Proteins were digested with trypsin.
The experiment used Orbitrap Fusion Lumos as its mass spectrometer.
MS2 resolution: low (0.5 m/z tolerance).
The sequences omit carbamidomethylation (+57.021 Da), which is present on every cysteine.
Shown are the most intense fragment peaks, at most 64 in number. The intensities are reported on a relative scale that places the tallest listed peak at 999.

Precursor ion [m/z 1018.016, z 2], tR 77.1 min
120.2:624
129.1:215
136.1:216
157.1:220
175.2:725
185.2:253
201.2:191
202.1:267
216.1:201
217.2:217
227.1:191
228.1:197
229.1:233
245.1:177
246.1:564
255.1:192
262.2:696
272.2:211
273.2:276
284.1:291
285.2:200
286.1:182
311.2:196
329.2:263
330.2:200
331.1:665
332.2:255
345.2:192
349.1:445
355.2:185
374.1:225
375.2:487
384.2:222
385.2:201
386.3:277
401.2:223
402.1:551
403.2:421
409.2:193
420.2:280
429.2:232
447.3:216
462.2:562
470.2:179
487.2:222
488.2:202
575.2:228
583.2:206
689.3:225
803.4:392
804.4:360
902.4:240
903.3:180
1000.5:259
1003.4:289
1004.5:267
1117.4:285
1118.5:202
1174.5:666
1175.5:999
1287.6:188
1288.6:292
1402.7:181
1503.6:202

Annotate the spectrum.
175.2 is y(1) +R, 246.1 is y(2) +A, 375.2 is y(3) +E, 462.2 is y(4) +S, 575.2 is y(5) +L, 689.3 is y(6) +N, 803.4 is y(7) +N, 902.4 is y(8) +V, 1003.4 is y(9) +T, 1117.4 is y(10) +N, 1174.5 is y(11) +G, 1287.6 is y(12) +L, 262.2 is b(2) +FN, 349.1 is b(3) +S, 420.2 is b(4) +A, 157.1 is y(1)-H2O, 228.1 is y(2)-H2O, 229.1 is y(2)-NH3, 245.1 is b(2)-NH3, 331.1 is b(3)-H2O, 402.1 is b(4)-H2O, 1118.5 is y(10)+i

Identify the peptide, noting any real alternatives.
FNSAITNLGNTVNNLSEAR [0.99]

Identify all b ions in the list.
b2, b3 and b4.

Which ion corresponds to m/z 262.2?
m/z 262.2 corresponds to b(2), i.e. the first 2 residues (FN), charge 1+.

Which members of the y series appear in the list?
y1, y2, y3, y4, y5, y6, y7, y8, y9, y10, y11 and y12.